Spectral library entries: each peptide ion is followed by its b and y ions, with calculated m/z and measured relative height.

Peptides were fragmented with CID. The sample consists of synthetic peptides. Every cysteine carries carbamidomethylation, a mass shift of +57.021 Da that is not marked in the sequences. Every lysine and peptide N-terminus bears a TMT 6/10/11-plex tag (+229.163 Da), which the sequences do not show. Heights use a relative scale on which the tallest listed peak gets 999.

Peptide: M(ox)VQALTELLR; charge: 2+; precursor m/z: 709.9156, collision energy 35
288.203 [60] = y2
316.192 [10] = y5++
377.206 [460] = b1
401.287 [859] = y3
476.274 [180] = b2
530.330 [110] = y4
604.333 [210] = b3
631.377 [220] = y5
675.370 [250] = b4
744.461 [250] = y6
788.454 [310] = b5
815.499 [400] = y7
889.501 [130] = b6
943.557 [579] = y8
1018.544 [669] = b7
1042.625 [999] = y9
1131.628 [330] = b8
1244.712 [380] = b9

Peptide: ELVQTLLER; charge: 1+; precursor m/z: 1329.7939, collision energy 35
472.297 [150] = b2
530.330 [20] = y4
571.365 [230] = b3
631.377 [30] = y5
699.424 [290] = b4
759.436 [20] = y6
800.472 [340] = b5
858.504 [30] = y7
913.556 [509] = b6
971.588 [519] = y8
1026.640 [569] = b7
1155.682 [999] = b8

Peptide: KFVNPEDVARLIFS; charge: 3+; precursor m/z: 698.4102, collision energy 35
253.118 [30] = y2
294.218 [60] = b1++
353.716 [100] = y6++
367.752 [190] = b2++
403.250 [190] = y7++
417.286 [240] = b3++
460.764 [80] = y8++
474.308 [380] = b4++
522.834 [50] = b5++
525.285 [20] = y9++
573.811 [80] = y10++
587.428 [180] = b1
635.388 [30] = y5
644.869 [999] = b7++
680.367 [50] = y12++
706.425 [40] = y6
729.922 [40] = b9++
734.497 [30] = b2
805.493 [310] = y7
807.972 [40] = b10++
833.565 [60] = b3
864.514 [90] = b11++
920.520 [260] = y8
947.608 [120] = b4
994.590 [30] = b13++
1049.563 [30] = y9
1146.615 [180] = y10
1260.658 [100] = y11
1359.727 [10] = y12
1506.795 [10] = y13

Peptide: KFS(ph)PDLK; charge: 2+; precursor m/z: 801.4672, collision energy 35
376.276 [190] = y1
489.360 [799] = y2
499.777 [10] = b4++
508.257 [40] = y6++
557.291 [30] = b5++
587.428 [300] = b1
604.387 [10] = y3
613.833 [100] = b6++
701.440 [999] = y4
734.497 [130] = b2
868.438 [20] = y5
901.495 [20] = b3
1015.506 [340] = y6
1113.575 [430] = b5
1226.659 [120] = b6

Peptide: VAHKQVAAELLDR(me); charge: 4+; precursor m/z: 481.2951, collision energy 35
189.135 [70] = y1
265.668 [20] = y4++
269.171 [70] = b3++
298.869 [80] = b4+++
304.162 [160] = y2
329.239 [10] = b1
341.555 [899] = b5+++
365.708 [659] = y6++
374.578 [859] = b6+++
398.257 [999] = b7+++
400.276 [60] = b2
401.227 [20] = y7++
417.246 [250] = y3
421.936 [480] = b8+++
447.800 [220] = b4++
450.761 [10] = y8++
462.615 [50] = y10+++
464.950 [719] = b9+++
502.645 [250] = b10+++
511.829 [120] = b5++
530.330 [230] = y4
531.981 [20] = y12+++
537.335 [20] = b3
540.340 [20] = b11+++
561.363 [150] = b6++
578.682 [130] = b12+++
596.882 [120] = b7++
632.401 [90] = b8++
659.372 [170] = y5
693.419 [70] = y10++
696.922 [190] = b9++
730.409 [310] = y6
753.464 [40] = b10++
801.446 [220] = y7
900.515 [40] = y8

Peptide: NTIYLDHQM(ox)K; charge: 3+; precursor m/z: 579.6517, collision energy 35
326.189 [10] = y3++
376.276 [60] = y1
394.718 [90] = y4++
445.261 [10] = b2
452.231 [10] = y5++
523.311 [60] = y2
543.793 [130] = b7++
558.345 [999] = b3
607.822 [120] = b8++
651.370 [40] = y3
681.340 [20] = b9++
721.408 [40] = b4
834.492 [30] = b5
949.519 [140] = b6
1086.578 [20] = b7

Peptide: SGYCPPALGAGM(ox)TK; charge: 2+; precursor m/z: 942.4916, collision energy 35
376.276 [91] = y1
537.287 [272] = b3
594.336 [182] = y10++
697.318 [999] = b4
809.439 [363] = y6
922.523 [91] = y7
962.460 [182] = b7
1075.544 [363] = b8
1090.613 [91] = y9
1187.666 [818] = y10
1203.603 [91] = b10
1347.696 [182] = y11

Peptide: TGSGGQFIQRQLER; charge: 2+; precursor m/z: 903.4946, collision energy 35
304.162 [22] = y2
331.218 [43] = b1
388.239 [33] = b2
417.246 [43] = y3
475.271 [54] = b3
532.293 [33] = b4
545.304 [87] = y4
589.314 [43] = b5
631.346 [98] = b10++
637.852 [43] = y10++
666.363 [33] = y11++
695.375 [65] = b11++
701.405 [109] = y5
709.879 [43] = y12++
717.373 [119] = b6
738.389 [174] = y13++
751.917 [130] = b12++
816.439 [999] = b13++
829.464 [43] = y6
864.441 [315] = b7
942.548 [22] = y7
977.525 [174] = b8
1089.616 [65] = y8
1105.584 [174] = b9
1261.685 [141] = b10
1274.696 [22] = y10
1331.718 [33] = y11
1389.744 [54] = b11
1418.750 [11] = y12
1475.771 [43] = y13
1502.828 [87] = b12
1631.870 [869] = b13

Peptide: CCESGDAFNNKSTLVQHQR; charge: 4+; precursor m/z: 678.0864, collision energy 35
223.126 [10] = y5+++
284.651 [30] = y4++
303.178 [60] = y2
323.514 [20] = y8+++
334.185 [40] = y5++
390.201 [130] = b1
440.236 [220] = y3
441.251 [110] = y7++
442.600 [60] = y9+++
480.614 [20] = y10+++
484.767 [90] = y8++
518.628 [140] = y11+++
550.232 [220] = b2
567.651 [130] = y12+++
568.295 [549] = y4
591.330 [619] = y13+++
629.673 [220] = y14+++
648.680 [240] = y15+++
663.396 [450] = y9++
667.363 [569] = y5
720.418 [390] = y10++
766.306 [160] = b4
774.048 [70] = y18+++
777.439 [999] = y11++
780.448 [320] = y6
803.056 [180] = b17+++
823.328 [160] = b5
845.742 [609] = b18+++
850.973 [769] = y12++
871.406 [260] = b11++
881.495 [170] = y7
886.492 [260] = y13++
914.922 [50] = b12++
938.355 [639] = b6
944.005 [100] = y14++
965.445 [70] = b13++
968.527 [260] = y8
972.516 [200] = y15++
1009.392 [420] = b7
1016.032 [120] = y16++
1021.987 [130] = b14++
1071.522 [90] = b15++
1080.553 [190] = y17++
1135.551 [100] = b16++
1156.460 [70] = b8
1270.503 [10] = b9

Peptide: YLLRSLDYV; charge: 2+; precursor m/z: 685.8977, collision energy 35
388.255 [30] = b4++
393.234 [20] = b1
431.771 [20] = b5++
488.313 [20] = b6++
506.318 [20] = b2
545.827 [999] = b7++
619.402 [30] = b3
627.358 [80] = b8++
865.478 [20] = y7
978.562 [30] = y8